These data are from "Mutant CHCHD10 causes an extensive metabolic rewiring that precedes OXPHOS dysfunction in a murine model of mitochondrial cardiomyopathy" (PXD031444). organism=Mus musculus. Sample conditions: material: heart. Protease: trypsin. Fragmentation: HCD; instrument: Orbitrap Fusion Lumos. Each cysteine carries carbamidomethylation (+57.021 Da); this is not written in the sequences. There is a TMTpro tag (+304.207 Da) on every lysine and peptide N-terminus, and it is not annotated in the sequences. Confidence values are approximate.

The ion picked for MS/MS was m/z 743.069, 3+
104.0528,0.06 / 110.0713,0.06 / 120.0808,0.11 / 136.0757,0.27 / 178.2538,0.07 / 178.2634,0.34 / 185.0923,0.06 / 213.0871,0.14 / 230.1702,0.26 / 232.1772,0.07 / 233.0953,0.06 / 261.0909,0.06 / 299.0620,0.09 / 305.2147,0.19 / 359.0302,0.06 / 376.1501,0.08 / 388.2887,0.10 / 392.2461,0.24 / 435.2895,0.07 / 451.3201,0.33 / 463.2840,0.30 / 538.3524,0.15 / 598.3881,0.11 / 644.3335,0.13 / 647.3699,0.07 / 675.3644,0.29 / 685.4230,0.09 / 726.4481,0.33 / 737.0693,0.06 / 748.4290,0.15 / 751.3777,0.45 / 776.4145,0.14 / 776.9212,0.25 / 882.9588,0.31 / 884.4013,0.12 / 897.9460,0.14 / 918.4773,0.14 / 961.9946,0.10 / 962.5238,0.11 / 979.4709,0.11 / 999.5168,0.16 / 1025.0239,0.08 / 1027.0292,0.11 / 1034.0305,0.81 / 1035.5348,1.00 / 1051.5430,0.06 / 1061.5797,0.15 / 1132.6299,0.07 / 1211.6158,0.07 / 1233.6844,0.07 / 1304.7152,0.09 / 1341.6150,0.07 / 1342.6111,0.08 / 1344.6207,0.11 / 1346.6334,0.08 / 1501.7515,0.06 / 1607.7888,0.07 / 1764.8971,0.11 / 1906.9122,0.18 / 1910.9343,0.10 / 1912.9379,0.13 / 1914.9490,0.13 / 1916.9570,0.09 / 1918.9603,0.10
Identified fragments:
| m/z | ion |
|---|---|
| 451.3201 | y1 +K |
| 598.3881 | y2 +F |
| 726.4481 | y4 +GA |
| 962.5238 | y6 +VD[Cation:Na] |
| 1132.6299 | y8 +AV |
| 1233.6844 | y9 +T |
| 1304.7152 | y10 +A |
| 776.9212 | y12^2 +FT |
| 1764.8971 | y14 +PD |
| 882.9588 | y14^2 |
| 918.4773 | y15^2 +A |
| 392.2461 | b1 +S |
| 463.2840 | b2 +A |
| 675.3644 | b4 +PD |
| 1501.7515 | b12 |
| 435.2895 | a2 |
| 647.3699 | a4 |
| 737.0693 | precursor-H2O^3 |
| 120.0808 | imm F |
| 305.2147 | intact tag |
Best hit: SAPDFTATAVVDGAFK, carrying a sodium ion in place of a proton (+21.982 Da) at an undetermined site (90%)
Protein: Peroxiredoxin-2 (Prdx2, Q61171)
Observed mass: 2226.185 Da